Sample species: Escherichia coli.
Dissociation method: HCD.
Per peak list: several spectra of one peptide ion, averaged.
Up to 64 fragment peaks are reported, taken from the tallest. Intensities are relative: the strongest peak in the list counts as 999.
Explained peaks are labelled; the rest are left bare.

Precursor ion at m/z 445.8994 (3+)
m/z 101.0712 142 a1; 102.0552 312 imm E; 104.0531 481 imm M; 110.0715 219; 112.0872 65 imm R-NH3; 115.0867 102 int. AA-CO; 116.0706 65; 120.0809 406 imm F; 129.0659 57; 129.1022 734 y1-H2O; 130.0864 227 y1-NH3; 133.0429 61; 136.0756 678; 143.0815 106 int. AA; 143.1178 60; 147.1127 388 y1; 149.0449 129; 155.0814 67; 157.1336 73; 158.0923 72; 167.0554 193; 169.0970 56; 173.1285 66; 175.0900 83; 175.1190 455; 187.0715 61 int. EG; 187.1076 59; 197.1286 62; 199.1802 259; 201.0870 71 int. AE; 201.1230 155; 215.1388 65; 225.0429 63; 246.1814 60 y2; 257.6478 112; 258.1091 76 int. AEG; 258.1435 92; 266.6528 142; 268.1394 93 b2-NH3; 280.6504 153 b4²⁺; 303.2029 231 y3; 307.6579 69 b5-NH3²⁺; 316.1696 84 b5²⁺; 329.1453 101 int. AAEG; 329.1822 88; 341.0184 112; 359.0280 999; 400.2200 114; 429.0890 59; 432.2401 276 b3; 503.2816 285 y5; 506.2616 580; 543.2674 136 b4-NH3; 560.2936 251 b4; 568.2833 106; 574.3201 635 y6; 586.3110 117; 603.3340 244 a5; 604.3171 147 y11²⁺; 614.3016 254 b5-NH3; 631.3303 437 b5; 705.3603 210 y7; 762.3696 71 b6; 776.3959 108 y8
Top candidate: QRFQAMAAEGVK [very strong]
Modifications: none
Bond coverage: 9 of 11
Taxon: Escherichia coli